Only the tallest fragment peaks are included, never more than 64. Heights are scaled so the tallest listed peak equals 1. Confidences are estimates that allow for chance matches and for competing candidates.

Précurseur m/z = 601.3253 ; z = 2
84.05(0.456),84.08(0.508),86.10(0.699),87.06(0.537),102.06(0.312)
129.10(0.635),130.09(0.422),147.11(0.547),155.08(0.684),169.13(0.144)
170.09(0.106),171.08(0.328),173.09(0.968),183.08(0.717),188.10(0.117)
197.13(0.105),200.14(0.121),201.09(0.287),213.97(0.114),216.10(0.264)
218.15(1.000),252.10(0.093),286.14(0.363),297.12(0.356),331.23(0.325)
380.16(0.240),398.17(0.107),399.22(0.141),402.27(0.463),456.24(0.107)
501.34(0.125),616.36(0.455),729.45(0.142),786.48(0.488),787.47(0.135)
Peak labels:
y1: 147.11
y2: 218.15
y3: 331.23
y4: 402.27
y5: 501.34
y6: 616.36
y7: 729.45
y8: 786.48
b2: 201.09
y1-H2O: 129.10
y1-NH3: 130.09
y2-H2O: 200.14
b2-H2O: 183.08
b3-H2O: 297.12
b4-H2O: 398.17
a1: 102.06
a2: 173.09
int NT-CO: 188.10
int NT: 216.10
int GLD: 286.14
int LDVA: 399.22
imm. E-H2O: 84.05
imm. K-NH3: 84.08
imm. L/I: 86.10
imm. N: 87.06
Hits:
1. EANTGLDVAIAK [0.99]
Modifications: none; Elemental formula: C51H88N14O19; Calculated monoisotopic mass: 1200.6350 Da; Precursor mass error: +0.9 ppm; Bond coverage: 9 of 11; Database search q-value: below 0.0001; Observed mass: 1200.636 Da

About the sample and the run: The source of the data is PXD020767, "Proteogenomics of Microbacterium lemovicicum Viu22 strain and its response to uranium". The origin of the sample is Microbacterium sp. LEw-1055. Recorded for this sample: strain: Viu22. Proteolytic enzyme: trypsin. Instrument | Q Exactive HF.